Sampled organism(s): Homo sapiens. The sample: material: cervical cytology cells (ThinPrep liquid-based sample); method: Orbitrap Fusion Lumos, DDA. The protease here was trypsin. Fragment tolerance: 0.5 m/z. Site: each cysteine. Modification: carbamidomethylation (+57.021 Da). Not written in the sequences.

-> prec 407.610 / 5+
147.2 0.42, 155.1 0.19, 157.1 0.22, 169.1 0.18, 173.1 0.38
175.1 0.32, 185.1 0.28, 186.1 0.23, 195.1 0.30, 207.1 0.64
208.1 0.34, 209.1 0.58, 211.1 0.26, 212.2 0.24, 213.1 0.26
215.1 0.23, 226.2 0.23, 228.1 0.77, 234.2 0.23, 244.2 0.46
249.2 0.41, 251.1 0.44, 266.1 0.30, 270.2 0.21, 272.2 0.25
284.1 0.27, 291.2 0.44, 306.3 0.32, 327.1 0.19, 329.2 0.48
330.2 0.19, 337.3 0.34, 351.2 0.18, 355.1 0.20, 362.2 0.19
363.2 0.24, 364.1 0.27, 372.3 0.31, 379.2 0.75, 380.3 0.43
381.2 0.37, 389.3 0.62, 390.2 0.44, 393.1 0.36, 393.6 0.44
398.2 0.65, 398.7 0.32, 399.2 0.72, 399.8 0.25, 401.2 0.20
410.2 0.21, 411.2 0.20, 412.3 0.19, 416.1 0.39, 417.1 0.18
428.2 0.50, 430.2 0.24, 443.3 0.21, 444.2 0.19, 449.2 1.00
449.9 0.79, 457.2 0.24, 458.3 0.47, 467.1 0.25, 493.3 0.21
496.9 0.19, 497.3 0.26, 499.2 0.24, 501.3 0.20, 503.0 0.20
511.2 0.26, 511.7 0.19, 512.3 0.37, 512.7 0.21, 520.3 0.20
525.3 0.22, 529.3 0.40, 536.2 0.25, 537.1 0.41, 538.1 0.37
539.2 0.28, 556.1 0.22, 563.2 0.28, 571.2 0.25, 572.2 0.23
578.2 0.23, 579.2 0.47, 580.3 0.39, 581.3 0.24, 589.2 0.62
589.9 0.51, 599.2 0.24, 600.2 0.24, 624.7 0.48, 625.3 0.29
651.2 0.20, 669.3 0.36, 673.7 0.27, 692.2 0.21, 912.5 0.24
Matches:
  VQTSLCPAHQDKLQHGSK: confident
PTMs: only the fixed ones | Calculated monoisotopic mass: 2033.0113 Da | Bond coverage: 11 of 17 | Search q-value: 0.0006 | Protein's organism: Homo sapiens | Neutral mass: 2033.014 Da | Order taken from the database: V1-Q2, S4-L5, C6-P7, H9-Q10, D11-K12, L13-Q14
Peak identities: 147.2 = y1+, 234.2 = y2+, 291.2 = y3+, 428.2 = y4+, 669.3 = y6+, 912.5 = y8+, 589.2 = y10++, 624.7 = y11++, 228.1 = b2+, 329.2 = b3+, 529.3 = b5+, 410.2 = y4-H2O+, 211.1 = b2-NH3+, 501.3 = a5+